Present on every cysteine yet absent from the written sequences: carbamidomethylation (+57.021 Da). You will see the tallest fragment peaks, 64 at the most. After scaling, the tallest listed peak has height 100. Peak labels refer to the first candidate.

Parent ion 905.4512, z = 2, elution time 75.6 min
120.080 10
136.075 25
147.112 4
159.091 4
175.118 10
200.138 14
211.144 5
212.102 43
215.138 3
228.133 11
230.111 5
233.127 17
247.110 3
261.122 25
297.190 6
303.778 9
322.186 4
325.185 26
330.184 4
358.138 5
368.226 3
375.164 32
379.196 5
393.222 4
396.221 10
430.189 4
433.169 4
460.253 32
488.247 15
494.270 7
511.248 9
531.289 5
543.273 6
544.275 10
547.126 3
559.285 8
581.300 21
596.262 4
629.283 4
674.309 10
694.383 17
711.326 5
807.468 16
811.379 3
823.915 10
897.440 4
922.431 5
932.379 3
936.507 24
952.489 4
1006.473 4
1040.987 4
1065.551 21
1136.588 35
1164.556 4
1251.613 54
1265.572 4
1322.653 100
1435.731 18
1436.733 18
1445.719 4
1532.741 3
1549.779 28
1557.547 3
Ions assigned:
y1 +R	175.118
y2 +F	322.186
y3 +A	393.222
y4 +T	494.270
y5 +S	581.300
y6 +L	694.383
y7 +L	807.468
y8 +E	936.507
y9 +E	1065.551
y10 +A	1136.588
y11 +D	1251.613
y12 +A	1322.653
y13 +I	1435.731
y14 +N	1549.779
y15 2+ +P	823.915
b2 +YP	261.122
b3 +N	375.164
b4 +I	488.247
b5 +A	559.285
b6 +D	674.309
y14-NH3	1532.741
b3-NH3	358.138
a2	233.127
a4	460.253
a5	531.289
internal NI-CO	200.138
internal PN	212.102
internal NI	228.133
internal PNI	325.185
internal PNIA	396.221
internal PNIAD	511.248
imm(F)	120.080
imm(Y)	136.075
y13 isotope	1436.733
Candidate: YPNIADAEELLSTAFR [confident, 99%]
Elemental formula: C81H124N20O27
Monoisotopic mass: 1808.8945 Da
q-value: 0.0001
Cleavage: one end was not made by the enzyme
Order taken from the database: none

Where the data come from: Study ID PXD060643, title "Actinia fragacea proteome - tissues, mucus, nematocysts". Sample source (organism): Actinia fragacea. The sample: extract: SDT buffer protein extract, trypsin digest. Cleavage enzyme: trypsin. Instrument: Q Exactive HF (fragmentation by HCD).